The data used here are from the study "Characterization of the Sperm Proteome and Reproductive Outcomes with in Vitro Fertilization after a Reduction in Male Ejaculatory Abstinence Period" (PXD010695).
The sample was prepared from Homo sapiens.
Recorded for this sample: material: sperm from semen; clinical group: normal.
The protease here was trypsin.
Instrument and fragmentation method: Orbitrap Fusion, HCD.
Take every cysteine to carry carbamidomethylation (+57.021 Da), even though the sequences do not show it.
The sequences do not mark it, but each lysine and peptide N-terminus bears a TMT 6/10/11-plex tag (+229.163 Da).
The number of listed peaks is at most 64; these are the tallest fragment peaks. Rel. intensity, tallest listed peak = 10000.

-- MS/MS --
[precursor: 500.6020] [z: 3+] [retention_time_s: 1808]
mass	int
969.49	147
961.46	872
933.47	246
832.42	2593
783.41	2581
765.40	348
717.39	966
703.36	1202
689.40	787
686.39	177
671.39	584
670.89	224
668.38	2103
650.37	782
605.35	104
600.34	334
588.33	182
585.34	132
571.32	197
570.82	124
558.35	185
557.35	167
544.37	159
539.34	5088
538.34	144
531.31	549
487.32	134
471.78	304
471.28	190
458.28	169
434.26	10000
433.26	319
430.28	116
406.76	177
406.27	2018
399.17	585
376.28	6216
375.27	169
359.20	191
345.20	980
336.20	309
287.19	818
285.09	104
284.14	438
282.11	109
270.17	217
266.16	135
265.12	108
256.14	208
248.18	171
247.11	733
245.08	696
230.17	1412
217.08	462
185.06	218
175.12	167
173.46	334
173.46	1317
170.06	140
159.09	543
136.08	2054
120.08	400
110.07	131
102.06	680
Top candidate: GFPWDEYK
Match confidence: 0.99
Modifications: only the fixed ones
Formula: C67[13C]8H104N12[15N]2O18
Precursor mass error: -1.4 ppm
Cleavages seen: 7 of 7
Protein match: FAS-associated factor 1 (FAF1, Q9UNN5)
Neutral mass: 1498.784 Da
Order not fixed by the main ion series: none
Peak identities: 376.28 is y1 +K; 539.34 is y2 +Y; 270.17 is y2^2; 668.38 is y3 +E; 783.41 is y4 +D; 969.49 is y5 +W; 287.19 is b1 +G; 434.26 is b2 +F; 531.31 is b3 +P; 717.39 is b4 +W; 832.42 is b5 +D; 961.46 is b6 +E; 650.37 is y3-H2O; 765.40 is y4-H2O; 406.27 is a2; 689.40 is a4; 933.47 is a6; 217.08 is int(DE-CO); 245.08 is int(DE); 256.14 is int(PW-CO); 284.14 is int(PW); 399.17 is int(PWD); 102.06 is Imm-E; 120.08 is Imm-F; 136.08 is Imm-Y; 159.09 is Imm-W; 230.17 is whole tag